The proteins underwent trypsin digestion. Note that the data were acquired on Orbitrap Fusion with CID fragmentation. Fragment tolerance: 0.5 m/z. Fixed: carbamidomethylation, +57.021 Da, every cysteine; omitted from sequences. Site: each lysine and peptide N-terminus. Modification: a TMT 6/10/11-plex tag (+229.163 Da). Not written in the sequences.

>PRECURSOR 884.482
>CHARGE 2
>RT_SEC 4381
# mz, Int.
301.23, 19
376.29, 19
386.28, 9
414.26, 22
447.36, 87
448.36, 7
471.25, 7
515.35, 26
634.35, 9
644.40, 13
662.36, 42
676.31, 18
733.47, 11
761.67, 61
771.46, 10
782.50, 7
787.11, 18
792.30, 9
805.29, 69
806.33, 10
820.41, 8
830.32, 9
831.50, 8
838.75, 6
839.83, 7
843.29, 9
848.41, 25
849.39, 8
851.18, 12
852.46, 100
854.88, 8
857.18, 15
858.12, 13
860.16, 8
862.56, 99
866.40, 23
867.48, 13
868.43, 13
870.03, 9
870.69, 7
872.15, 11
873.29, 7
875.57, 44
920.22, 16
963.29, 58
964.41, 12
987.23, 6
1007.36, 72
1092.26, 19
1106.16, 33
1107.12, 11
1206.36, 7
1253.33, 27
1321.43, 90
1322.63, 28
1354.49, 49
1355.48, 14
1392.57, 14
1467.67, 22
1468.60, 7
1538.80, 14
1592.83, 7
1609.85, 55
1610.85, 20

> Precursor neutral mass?
By the relation M = (m/z − 1.00728) × 2, M is 1766.949 Da.

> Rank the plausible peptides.
AITFVSDENDAK - 0.99

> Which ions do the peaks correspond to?
301.23: b1, 376.29: y1, 386.28: a2, 414.26: b2, 447.36: y2, 448.36: y2 iso1, 515.35: b3, 634.35: a4, 644.40: b4-18, 662.36: b4, 676.31: y4, 733.47: a5, 761.67: b5, 805.29: y5, 806.33: y5 iso1, 820.41: a6, 830.32: b6-18, 848.41: b6, 849.39: b6 iso1, 875.57: prec-18^2, 920.22: y6, 963.29: b7, 964.41: b7 iso1, 1007.36: y7, 1092.26: b8, 1106.16: y8, 1107.12: y8 iso1, 1206.36: b9, 1253.33: y9, 1321.43: b10, 1322.63: b10 iso1, 1354.49: y10, 1355.48: y10 iso1, 1392.57: b11, 1467.67: y11, 1468.60: y11 iso1

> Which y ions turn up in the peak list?
y1, y2, y4, y5, y6, y7, y8, y9, y10 and y11.